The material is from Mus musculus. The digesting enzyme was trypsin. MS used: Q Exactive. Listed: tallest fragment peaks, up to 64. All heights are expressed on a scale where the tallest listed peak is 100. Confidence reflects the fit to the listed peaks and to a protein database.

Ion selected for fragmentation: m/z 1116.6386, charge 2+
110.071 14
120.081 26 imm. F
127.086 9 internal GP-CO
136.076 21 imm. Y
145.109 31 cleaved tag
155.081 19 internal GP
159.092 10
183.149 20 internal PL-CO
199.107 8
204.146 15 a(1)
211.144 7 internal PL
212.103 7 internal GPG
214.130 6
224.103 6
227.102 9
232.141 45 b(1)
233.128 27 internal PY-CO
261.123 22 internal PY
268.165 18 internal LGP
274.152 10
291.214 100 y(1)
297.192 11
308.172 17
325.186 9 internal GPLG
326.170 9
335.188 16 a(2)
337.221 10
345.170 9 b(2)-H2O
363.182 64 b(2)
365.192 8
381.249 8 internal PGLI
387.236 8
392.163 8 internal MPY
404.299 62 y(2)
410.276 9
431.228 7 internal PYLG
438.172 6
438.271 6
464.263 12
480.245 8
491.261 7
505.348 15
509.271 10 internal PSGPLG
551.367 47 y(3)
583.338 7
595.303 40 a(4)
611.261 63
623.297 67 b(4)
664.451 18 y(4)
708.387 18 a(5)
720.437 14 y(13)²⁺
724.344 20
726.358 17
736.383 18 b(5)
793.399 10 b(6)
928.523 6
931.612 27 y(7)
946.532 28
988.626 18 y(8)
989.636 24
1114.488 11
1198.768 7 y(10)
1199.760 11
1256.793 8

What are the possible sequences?
[iTRAQ4plex]-SMPYLGPSGPLGPGLIFLK[iTRAQ4plex], probability 0.99

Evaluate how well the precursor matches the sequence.
That is an error of -0.2 ppm, since the calculated m/z is 1116.6389.

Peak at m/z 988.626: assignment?
At m/z 988.626: y(8), corresponding to the last 8 residues (GPGLIFLK), charge 1+.